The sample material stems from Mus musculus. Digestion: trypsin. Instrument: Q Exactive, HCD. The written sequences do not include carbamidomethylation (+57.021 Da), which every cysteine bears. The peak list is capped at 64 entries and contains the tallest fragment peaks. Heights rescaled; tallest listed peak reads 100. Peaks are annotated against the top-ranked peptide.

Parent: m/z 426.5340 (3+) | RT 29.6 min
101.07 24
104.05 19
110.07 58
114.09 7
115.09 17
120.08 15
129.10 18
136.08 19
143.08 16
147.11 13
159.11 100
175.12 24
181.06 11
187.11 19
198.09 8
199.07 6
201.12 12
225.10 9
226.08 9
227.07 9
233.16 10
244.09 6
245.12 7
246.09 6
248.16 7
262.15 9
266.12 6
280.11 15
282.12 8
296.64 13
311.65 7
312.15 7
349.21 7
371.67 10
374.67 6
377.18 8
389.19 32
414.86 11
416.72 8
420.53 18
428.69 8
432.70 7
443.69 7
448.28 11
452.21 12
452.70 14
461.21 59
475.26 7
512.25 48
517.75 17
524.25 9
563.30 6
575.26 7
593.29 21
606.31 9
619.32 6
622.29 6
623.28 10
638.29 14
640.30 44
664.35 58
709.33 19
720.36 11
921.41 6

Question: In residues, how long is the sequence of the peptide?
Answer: A total of 11 residues.

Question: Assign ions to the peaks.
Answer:
461.21  y8++
110.07  immonium H
512.25  y4+
640.30  y5+
389.19  y6++
101.07  a1+
175.12  y1+
136.08  immonium Y
420.53  precursor-H2O+++
517.75  y9++
638.29  b6+
452.70  y8-NH3++
452.21  y8-H2O++
623.28  y5-NH3+
262.15  y2+
225.10  int. SH
226.08  b2-H2O+
227.07  b2-NH3+
282.12  int. GSH
311.65  y5-H2O++
575.26  y10++
245.12  y2-NH3+
432.70  y7++
622.29  y5-H2O+
374.67  b7-H2O++
266.12  int. HQ
244.09  b2+
921.41  y8+

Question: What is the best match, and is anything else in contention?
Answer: QDIGSHQSYSR (prob. 99%)

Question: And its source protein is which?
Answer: Hematopoietic progenitor cell antigen CD34 (Cd34, Q64314), residues 275 to 285.